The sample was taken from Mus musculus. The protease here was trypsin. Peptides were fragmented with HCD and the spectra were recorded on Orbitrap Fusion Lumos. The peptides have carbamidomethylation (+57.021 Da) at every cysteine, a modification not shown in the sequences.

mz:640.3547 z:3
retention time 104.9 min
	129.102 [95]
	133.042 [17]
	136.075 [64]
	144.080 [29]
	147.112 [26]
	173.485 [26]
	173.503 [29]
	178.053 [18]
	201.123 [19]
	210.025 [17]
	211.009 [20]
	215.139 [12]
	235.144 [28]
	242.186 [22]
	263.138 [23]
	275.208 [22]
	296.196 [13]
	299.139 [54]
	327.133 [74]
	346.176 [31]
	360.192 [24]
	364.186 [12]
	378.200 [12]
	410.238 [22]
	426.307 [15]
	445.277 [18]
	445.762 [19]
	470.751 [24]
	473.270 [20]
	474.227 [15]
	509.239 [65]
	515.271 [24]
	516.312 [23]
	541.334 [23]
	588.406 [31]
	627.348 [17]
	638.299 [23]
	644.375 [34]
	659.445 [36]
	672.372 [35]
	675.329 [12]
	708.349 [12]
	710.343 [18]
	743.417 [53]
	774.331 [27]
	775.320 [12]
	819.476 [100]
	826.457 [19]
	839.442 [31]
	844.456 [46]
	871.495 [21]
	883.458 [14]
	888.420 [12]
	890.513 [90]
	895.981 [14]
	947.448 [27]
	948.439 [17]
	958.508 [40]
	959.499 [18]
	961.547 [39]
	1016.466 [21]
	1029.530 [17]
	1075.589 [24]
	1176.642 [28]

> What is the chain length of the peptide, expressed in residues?
Length: 18 residues.

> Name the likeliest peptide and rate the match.
KLALDMATNAACASLLKK [very high, 99%]

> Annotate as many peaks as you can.
129.10 y1-18 | 133.04 C(cam) immonium | 147.11 y1 | 201.12 int. SL | 242.19 b2 | 275.21 y2 | 296.20 b3-17 | 410.24 y7^2 | 426.31 b4 | 445.76 y8^2 | 470.75 b9-18^2 | 515.27 b10^2 | 541.33 b5 | 588.41 y5 | 659.45 y6 | 672.37 b6 | 743.42 b7 | 819.48 y7 | 826.46 b8-18 | 839.44 y16^2 | 844.46 b8 | 890.51 y8 | 895.98 y17^2 | 958.51 b9 | 961.55 y9 | 1029.53 b10 | 1075.59 y10 | 1176.64 y11
Further peaks fit a co-eluting peptide: SKVIYQSLEGAVQAGQLK (3+, m/z 640.36): 445.28 y4 | 516.31 y5 | 644.38 y6 | 871.50 y9